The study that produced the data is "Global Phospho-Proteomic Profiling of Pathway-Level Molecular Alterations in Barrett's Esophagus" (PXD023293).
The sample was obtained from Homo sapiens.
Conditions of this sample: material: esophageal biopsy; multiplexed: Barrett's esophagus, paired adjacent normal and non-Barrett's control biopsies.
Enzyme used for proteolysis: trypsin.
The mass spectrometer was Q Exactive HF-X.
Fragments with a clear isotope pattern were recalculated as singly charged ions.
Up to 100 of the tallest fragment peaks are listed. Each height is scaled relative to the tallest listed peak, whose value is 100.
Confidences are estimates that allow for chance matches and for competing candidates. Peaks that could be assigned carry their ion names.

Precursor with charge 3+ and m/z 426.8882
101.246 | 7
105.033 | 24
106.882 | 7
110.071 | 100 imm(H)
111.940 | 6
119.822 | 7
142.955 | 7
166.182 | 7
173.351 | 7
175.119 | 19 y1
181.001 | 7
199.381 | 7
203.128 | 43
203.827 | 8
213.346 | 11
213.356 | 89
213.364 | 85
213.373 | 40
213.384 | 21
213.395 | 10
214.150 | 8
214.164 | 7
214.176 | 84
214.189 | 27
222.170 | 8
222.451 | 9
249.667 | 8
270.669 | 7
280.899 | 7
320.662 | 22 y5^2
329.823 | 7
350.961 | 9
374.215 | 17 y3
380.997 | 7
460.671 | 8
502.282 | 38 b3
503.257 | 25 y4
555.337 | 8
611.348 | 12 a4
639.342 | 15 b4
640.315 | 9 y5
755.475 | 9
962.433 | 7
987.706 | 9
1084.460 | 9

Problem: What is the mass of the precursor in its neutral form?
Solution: Mass (neutral) 1277.643 Da, computed as (m/z − 1.00728) × 3.

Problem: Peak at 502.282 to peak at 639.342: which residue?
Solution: For a gap of 137.060, the match is histidine (H), with residue mass 137.059.

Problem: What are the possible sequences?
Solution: [TMT6plex]-QGSHHEQAR (98%)

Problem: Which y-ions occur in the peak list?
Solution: y1, y3, y4 and y5.